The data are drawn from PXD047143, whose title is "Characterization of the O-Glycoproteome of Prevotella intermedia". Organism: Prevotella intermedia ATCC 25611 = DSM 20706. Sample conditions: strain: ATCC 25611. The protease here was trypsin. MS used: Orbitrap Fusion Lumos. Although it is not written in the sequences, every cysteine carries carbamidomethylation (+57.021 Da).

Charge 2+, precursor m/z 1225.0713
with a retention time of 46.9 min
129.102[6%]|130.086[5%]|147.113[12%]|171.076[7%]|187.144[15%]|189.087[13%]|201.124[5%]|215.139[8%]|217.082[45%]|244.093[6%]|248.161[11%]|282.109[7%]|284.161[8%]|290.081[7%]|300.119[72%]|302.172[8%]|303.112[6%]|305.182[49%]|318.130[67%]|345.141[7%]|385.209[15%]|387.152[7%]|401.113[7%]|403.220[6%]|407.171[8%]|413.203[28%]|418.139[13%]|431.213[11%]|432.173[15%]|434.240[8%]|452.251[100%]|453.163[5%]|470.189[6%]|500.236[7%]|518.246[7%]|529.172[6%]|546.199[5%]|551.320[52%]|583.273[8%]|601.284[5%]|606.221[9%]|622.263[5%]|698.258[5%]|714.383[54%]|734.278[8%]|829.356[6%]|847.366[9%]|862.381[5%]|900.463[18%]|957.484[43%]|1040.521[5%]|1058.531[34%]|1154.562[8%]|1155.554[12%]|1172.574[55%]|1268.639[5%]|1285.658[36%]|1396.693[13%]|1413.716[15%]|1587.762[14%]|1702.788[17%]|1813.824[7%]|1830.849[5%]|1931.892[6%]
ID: unknown
Precursor neutral mass: 2448.128 Da